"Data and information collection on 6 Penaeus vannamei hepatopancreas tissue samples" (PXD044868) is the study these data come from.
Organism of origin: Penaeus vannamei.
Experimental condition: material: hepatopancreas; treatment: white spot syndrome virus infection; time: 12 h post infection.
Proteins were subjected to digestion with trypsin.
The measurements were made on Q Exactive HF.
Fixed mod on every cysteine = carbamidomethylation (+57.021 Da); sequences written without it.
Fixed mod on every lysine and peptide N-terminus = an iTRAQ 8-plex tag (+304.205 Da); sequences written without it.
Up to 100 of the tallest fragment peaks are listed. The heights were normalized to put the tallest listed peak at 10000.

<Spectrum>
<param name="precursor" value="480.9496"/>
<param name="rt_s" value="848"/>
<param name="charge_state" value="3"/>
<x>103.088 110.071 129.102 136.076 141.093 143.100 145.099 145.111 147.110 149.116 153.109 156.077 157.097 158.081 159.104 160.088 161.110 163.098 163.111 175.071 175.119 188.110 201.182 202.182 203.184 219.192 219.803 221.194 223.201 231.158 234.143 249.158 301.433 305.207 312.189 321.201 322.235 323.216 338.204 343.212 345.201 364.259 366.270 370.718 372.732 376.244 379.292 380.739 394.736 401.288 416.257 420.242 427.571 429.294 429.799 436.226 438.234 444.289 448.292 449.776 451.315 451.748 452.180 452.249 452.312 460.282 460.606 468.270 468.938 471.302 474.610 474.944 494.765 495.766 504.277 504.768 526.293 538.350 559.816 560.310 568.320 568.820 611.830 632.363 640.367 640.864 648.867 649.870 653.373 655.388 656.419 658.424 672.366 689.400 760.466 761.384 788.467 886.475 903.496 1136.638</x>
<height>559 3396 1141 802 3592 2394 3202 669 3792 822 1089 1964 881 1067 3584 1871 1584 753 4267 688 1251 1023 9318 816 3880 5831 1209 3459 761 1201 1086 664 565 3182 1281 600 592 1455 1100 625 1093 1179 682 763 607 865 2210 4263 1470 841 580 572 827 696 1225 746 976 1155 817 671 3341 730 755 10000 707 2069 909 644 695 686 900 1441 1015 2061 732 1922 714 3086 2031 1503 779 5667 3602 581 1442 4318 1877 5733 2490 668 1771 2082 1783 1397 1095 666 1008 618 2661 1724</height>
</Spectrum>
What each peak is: b1++ = 231.16, b5++ = 345.20, b6++ = 394.74, y1 = 451.32, b7++ = 452.25, precursor-H2O+++ = 474.94, b8++ = 495.77, y2 = 538.35, y3 = 653.37, b5-NH3 = 672.37, b5 = 689.40, a6 = 760.47, b6 = 788.47, b7-NH3 = 886.48, b7 = 903.50
Matches:
1. RGGGGVDSK, 0.90
Elemental formula: C46[13C]14H105N19[15N]2O19 | Theoretical neutral mass: 1439.8306 Da | Matched intensity: 20% | Bond coverage: 5 of 8 | Neutral mass: 1439.827 Da